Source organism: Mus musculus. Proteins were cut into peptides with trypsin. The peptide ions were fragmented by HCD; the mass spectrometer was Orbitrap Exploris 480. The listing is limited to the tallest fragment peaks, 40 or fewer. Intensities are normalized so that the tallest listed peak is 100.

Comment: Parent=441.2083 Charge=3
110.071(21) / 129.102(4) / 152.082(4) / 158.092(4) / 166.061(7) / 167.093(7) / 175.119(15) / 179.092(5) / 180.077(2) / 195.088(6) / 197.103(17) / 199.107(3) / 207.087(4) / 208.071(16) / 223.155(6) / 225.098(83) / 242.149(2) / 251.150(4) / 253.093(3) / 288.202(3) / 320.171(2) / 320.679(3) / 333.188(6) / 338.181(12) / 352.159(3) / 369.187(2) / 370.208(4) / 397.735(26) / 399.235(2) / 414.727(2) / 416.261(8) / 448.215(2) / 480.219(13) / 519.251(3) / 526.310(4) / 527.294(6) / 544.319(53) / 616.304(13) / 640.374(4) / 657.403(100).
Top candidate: HDVQPEPADGTR
Confidence in the match: very strong, 99%
Monoisotopic mass: 1320.6058 Da
Error: -2.1 ppm
Matched intensity: 34%
Backbone bonds with an ion: 8 of 11
Organism: Mus musculus
Order not shown by the fragments: H1-D2, P5-E6, G10-T11
Annotation: {"a(2)": 225.098, "H immonium": 110.071, "y(1)": 175.119, "b(4)": 480.219, "y(6)": 616.304, "y(3)": 333.188, "y(1)-NH3": 158.092, "b(2)": 253.093, "b(3)": 352.159, "y(5)": 519.251, "y(4)": 448.215}